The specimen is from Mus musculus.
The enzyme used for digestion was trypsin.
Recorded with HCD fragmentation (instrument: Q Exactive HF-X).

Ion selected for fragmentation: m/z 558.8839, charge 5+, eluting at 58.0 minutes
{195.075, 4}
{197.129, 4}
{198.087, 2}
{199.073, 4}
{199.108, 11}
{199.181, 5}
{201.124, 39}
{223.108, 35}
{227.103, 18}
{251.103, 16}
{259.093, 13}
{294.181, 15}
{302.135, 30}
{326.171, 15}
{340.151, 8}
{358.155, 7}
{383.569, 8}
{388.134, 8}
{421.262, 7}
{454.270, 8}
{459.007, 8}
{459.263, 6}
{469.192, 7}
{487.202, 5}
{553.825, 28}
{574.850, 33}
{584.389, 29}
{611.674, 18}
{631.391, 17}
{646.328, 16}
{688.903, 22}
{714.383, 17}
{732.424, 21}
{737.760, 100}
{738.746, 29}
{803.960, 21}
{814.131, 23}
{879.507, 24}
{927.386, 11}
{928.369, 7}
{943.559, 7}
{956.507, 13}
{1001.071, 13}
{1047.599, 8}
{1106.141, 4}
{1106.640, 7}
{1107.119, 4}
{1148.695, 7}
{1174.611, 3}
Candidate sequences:
* EVEEEVENPEMVDLPEKLKHQLR (90%)
Chemical formula: C120H196N32O42S
Mass error: -2.7 ppm
Intensity explained: 29%
Bond coverage: 7 of 22
Source protein: Metastasis-associated protein MTA1 (Mta1, Q8K4B0)
Position in protein: 82-104
Neutral mass: 2789.383 Da
What each peak is:
201.12 a2
326.17 int DLP
340.15 b3-H2O
358.16 b3
383.57 y9³⁺
388.13 int EEE
421.26 y10³⁺
469.19 b4-H2O
487.20 b4
574.85 y9²⁺
611.67 y15³⁺
631.39 y10²⁺
688.90 y11²⁺
803.96 y13²⁺
1148.70 y9